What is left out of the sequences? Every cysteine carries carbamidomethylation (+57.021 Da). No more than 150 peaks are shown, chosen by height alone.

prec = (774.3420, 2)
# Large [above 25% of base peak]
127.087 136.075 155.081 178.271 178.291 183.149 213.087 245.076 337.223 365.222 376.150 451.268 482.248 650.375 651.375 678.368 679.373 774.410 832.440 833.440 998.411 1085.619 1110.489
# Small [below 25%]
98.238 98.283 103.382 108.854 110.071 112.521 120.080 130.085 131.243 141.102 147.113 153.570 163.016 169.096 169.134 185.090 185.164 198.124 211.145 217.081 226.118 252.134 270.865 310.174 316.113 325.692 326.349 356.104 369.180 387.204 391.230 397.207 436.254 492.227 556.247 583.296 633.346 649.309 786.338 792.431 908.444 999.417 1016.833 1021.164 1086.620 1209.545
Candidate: GPAPDPEDWWSYK (probable)
Calculated monoisotopic mass: 1546.6729 Da; Precursor error: -2.2 ppm; Explained intensity: 14%; Cleavages seen: 6 of 12; Protein match: Carbonic anhydrase-related protein 11 (CA11, O75493); Neutral mass: 1546.669 Da
Peak assignments: 127.09 -> a2; 130.09 -> y1-NH3; 136.08 -> imm Y; 147.11 -> y1; 155.08 -> b2; 198.12 -> a3; 226.12 -> b3; 310.17 -> y2; 397.21 -> y3; 1110.49 -> y8

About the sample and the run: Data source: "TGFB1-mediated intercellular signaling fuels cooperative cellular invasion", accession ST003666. Species: Homo sapiens. The study asks how leader and follower cell subpopulations, isolated from a collectively invading cancer cell population by image-guided selection (SaGA), communicate during cooperative invasion. Conditioned media from the two subpopulations were compared by label-free proteomics to define differences in their secreted proteins. The sample: material: conditioned medium; strain: leader subpopulation. Protease for the digest: trypsin. Acquisition details: instrument Thermo Orbitrap Fusion Lumos Tribrid, fragmentation HCD.